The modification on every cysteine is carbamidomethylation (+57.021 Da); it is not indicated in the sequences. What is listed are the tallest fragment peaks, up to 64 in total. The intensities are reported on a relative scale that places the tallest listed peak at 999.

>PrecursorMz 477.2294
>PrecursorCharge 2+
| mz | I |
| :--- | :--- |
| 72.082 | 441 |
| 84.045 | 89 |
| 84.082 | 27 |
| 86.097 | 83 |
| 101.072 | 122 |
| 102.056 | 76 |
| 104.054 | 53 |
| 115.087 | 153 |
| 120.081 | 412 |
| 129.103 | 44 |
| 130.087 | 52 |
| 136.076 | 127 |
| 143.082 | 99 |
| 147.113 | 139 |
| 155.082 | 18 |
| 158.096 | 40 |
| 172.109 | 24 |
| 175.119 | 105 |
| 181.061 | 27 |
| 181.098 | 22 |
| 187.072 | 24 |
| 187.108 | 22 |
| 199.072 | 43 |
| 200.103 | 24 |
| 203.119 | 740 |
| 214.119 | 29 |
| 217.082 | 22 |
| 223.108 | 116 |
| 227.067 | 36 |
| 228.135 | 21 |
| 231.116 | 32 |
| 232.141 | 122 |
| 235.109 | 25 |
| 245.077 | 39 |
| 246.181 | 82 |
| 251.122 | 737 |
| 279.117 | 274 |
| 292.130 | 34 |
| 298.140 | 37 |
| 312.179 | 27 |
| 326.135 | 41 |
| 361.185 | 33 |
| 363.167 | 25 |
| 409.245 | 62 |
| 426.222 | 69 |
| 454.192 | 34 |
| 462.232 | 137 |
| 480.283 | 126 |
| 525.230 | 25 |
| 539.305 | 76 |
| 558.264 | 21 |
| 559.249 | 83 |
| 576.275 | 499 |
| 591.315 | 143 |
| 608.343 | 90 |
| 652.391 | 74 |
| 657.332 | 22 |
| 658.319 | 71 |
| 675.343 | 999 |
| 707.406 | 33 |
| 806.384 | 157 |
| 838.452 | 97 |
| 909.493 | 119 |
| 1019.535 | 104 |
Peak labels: {"175.12": "y1 +R", "232.14": "y2 +G", "361.19": "y3 +E", "462.23": "y4 +T", "576.28": "y5 +N", "675.34": "y6 +V", "806.38": "y7 +M", "279.12": "b2 +FM", "223.11": "y4-NH3(2+)", "558.26": "y5-H2O", "559.25": "y5-NH3", "657.33": "y6-H2O", "658.32": "y6-NH3", "251.12": "a2", "187.07": "int. EG", "214.12": "int. VN", "231.12": "int. MV", "72.08": "immonium V", "84.05": "immonium E-H2O", "102.06": "immonium E", "104.05": "immonium M", "120.08": "immonium F"}
Shortlist:
- FMVNTEGR	confident
Formula: C40H64N12O13S
Mass error: +0.6 ppm
Intensity explained: 58%
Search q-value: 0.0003
Precursor neutral mass: 952.444 Da
Order not fixed by the main ion series: none

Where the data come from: Derived from Enterobacter cloacae. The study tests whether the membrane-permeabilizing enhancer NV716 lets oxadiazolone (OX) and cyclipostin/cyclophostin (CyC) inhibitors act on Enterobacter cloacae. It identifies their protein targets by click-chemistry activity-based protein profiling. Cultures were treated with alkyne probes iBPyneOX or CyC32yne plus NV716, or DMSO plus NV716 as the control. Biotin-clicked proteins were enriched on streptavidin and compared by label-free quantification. Enzyme used for proteolysis: trypsin. Note that the instrument was Q Exactive Plus. Peaks come from MaxQuant's processed lists, in which most multiply charged fragments are given as 1+.